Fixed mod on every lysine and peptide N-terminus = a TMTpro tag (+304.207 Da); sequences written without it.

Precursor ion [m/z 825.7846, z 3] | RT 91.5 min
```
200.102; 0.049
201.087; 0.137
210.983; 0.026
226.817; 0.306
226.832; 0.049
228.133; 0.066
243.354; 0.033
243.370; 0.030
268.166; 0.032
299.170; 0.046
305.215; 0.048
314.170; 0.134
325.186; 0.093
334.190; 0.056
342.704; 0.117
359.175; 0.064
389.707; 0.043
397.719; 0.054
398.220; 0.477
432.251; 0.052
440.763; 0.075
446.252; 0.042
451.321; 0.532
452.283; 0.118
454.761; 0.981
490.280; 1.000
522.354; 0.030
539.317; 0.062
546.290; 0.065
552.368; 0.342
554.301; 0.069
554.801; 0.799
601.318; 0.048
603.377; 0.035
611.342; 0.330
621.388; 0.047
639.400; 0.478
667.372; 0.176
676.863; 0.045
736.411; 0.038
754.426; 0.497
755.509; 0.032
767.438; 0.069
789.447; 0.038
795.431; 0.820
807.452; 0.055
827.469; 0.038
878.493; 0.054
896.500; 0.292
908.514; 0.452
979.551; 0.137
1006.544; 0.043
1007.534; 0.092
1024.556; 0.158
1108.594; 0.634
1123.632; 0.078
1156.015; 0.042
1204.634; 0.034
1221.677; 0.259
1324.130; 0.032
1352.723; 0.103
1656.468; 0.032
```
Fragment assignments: y1 (451.321) | y2 (552.368) | y3 (639.400) | y4 (754.426) | y6 (896.500) | y7 (1024.556) | y8 (1123.632) | b1 (452.283) | b2 (539.317) | b3 (667.372) | b4 (795.431) | b5 (908.514) | b6 (979.551) | b7 (1108.594) | b8 (1221.677) | b9 (1352.723) | y3-18 (621.388) | y4-18 (736.411) | y5-18 (807.452) | y6-18 (878.493) | y7-18 (1006.544) | y7-17 (1007.534) | a4 (767.438) | int QA (200.102) | int AE (201.087) | int VQ (228.133) | int VQA (299.170) | int IAE (314.170) | int MVQ (359.175) | intact tag (305.215)
Best hit: FSQQIAELMVQAADSTK
Match probability: 99%
Theoretical neutral mass: 2474.3336 Da | Mass error: -0.7 ppm | Bond coverage: 15 of 16 | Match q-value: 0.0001 | Protein: Chaperone protein HtpG (htpG, P61184) | Location: 608-624 | Precursor neutral mass: 2474.332 Da

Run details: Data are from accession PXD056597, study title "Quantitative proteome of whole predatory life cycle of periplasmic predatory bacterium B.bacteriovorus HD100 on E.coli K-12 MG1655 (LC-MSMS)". The biological source of the sample is Bdellovibrio bacteriovorus HD100. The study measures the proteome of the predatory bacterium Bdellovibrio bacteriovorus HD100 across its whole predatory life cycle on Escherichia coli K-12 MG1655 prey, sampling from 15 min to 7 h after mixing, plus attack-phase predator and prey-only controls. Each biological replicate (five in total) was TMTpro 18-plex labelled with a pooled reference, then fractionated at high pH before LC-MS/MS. Experimental condition: strain: HD100 and K-12 MG1655; material: cell pellet; genotype: wild type; medium: Ca/HEPES buffer. The proteins had been digested by trypsin. The measurements were made on Orbitrap Fusion Lumos.